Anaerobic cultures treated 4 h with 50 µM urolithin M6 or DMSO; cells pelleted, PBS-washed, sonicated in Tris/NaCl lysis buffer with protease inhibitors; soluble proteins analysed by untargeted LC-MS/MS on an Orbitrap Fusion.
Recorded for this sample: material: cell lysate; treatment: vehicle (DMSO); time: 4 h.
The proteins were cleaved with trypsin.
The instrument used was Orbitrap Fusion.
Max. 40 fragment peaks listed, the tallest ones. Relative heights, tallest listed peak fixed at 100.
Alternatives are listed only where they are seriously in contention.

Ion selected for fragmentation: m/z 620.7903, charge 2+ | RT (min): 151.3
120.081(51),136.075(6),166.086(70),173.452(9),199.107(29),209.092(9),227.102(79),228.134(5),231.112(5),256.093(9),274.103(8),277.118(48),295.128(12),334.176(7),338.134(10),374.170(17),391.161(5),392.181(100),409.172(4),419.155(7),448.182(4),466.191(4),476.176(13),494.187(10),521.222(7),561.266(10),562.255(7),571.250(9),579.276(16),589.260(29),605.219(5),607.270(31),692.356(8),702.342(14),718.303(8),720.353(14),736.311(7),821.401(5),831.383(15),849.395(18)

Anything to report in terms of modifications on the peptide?
Yes; deamidation on N1.

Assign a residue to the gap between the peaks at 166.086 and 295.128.
The gap amounts to 129.042; the matching residue is glutamate (E) at residue mass 129.043.

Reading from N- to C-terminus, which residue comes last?
That is phenylalanine (F).

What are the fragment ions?
166.086 is y1 +F; 295.128 is y2 +E; 392.181 is y3 +P; 521.222 is y4 +E; 274.103 is b3 +N(deam)GT; 494.187 is b5 +YG; 607.270 is b6 +L; 720.353 is b7 +I; 849.395 is b8 +E; 277.118 is y2-H2O; 374.170 is y3-H2O; 256.093 is b3-H2O; 419.155 is b4-H2O; 476.176 is b5-H2O; 589.260 is b6-H2O; 702.342 is b7-H2O; 831.383 is b8-H2O; 466.191 is a5; 579.276 is a6; 692.356 is a7; 821.401 is a8; 199.107 is internal-EP-CO; 209.092 is internal-EP-H2O; 227.102 is internal-EP; 334.176 is internal-YGL; 120.081 is Imm-F; 136.075 is Imm-Y

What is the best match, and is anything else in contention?
N(deam)GTYGLIEPEF
Est. probability: 99%
Other candidates: n/a

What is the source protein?
Ribosome hibernation promoting factor (raiA, A0A3E2V4D5, Enterocloster citroniae), residues 166 to 176 (other genes whose proteins hold it: 2).

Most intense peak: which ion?
m/z 392.181, ion y3, the last 3 residues (PEF), charge 1+.

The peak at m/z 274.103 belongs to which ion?
At m/z 274.103: b3, corresponding to the first 3 residues (NGT), charge 1+.